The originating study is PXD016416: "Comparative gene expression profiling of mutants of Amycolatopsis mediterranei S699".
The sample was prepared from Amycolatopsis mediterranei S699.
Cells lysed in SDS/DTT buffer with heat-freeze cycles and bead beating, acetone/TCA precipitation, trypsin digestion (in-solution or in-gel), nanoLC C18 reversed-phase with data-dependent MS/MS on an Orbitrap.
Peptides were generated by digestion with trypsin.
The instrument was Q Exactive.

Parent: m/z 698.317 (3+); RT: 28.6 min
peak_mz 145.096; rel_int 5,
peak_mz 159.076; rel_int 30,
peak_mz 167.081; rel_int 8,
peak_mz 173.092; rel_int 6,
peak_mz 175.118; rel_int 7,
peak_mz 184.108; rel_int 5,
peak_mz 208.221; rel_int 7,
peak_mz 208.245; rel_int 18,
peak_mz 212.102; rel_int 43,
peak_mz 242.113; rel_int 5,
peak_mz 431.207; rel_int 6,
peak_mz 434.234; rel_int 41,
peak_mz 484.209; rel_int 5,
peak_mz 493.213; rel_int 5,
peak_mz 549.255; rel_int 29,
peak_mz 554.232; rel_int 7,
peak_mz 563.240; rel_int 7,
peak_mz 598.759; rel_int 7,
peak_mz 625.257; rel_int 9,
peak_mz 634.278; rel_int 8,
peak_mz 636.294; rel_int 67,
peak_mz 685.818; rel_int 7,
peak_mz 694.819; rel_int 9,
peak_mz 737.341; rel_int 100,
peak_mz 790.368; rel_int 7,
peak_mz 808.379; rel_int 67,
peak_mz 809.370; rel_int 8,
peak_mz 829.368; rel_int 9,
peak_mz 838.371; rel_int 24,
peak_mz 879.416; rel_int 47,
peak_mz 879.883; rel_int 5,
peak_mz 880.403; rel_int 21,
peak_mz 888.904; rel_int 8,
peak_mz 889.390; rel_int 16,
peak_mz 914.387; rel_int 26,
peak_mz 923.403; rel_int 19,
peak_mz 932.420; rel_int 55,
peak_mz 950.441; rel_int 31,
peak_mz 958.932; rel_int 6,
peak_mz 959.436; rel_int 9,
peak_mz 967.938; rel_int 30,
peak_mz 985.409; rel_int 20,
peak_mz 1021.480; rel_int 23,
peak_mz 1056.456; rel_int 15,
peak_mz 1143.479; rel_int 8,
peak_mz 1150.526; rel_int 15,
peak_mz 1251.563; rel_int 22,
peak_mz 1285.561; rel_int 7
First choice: GTASTTGEHTEAAAATSDSTAR (near certain)
Mods: none | Formula: C81H133N27O38 | Explained intensity: 84% | Cleavages seen: 16 of 21 | Protein: YncI copper-binding domain-containing protein (RAM_00475, A0A9R0NQ68) | Taxon: Amycolatopsis mediterranei | Neutral mass: 2091.929 Da | Peptide ends: one end was not made by the enzyme
Fragment assignments:
- 737.341: y7
- 808.379: y8
- 636.294: y6
- 932.420: y19^2
- 879.416: y9
- 212.102: b3-H2O
- 434.234: y4
- 950.441: y10
- 159.076: b2
- 967.938: y20^2
- 549.255: y5
- 838.371: y17^2
- 1021.480: y11
- 1251.563: y13
- 880.403: y18-NH3^2
- 923.403: y19-H2O^2
- 1150.526: y12
- 694.819: y14^2
- 959.436: y20-NH3^2
- 829.368: y17-H2O^2
- 888.904: y18^2
- 1143.479: b12
- 634.278: b14-H2O^2
- 598.759: b13-H2O^2
- 175.118: y1
- 1285.561: b14
- 563.240: b12-H2O^2
- 685.818: y14-H2O^2
- 790.368: y8-H2O
- 958.932: y20-H2O^2
- 431.207: y9-H2O^2
- 173.092: int. TA
- 879.883: y18-H2O^2
- 145.096: int. TA-CO